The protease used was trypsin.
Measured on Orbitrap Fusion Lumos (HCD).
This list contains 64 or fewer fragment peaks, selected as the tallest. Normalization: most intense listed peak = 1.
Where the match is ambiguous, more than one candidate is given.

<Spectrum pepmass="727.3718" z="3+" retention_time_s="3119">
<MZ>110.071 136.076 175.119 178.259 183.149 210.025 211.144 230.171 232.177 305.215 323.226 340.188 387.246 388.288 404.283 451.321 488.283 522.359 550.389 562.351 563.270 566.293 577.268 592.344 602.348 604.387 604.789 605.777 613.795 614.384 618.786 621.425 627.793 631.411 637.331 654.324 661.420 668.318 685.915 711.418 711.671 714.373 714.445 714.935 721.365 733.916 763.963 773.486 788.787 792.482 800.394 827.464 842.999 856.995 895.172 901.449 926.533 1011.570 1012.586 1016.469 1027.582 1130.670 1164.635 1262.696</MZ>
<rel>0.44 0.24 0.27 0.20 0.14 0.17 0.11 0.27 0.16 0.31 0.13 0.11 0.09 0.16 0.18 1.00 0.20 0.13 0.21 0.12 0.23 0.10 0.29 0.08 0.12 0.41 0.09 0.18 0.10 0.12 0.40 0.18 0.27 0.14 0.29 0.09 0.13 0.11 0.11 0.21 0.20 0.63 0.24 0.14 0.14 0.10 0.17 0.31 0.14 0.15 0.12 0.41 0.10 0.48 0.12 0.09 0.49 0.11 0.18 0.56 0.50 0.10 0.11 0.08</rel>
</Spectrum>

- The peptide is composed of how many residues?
  Residue count: 16.

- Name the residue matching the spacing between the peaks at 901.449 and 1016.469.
  The residue matching the gap of 115.020 is asparagine (N) with deamidation, residue mass 115.027.

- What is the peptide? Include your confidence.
  #1 (tmtpro)-TC(cam)AYTN(deam)HTVLPEALER, probability 99%

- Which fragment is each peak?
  {"immonium H": 110.071, "immonium Y": 136.076, "y1": 175.119, "int. LP-CO": 183.149, "int. LP": 211.144, "whole tag": 305.215, "int. LPE": 340.188, "y4": 488.283, "b2": 566.293, "b7 2+": 577.268, "b8-H2O 2+": 618.786, "b8 2+": 627.793, "b3": 637.331, "b9-H2O 2+": 668.318, "y6": 714.373, "precursor-H2O 3+": 721.365, "b4": 800.394, "y7": 827.464, "b5": 901.449, "y8": 926.533, "b6": 1016.469, "y9": 1027.582, "y10": 1164.635}

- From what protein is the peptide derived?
  Glycogen phosphorylase, muscle form (Pygm, Q9WUB3), residues 372 to 387 (not unique: other genes encoding it, 2).

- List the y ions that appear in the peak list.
  y1, y4, y6, y7, y8, y9 and y10.

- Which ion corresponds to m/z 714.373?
  Ion y6 is the peak at m/z 714.373: the last 6 residues (PEALER), charge 1+.

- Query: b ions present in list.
  b2, b3, b4, b5, b6, b7 and b8.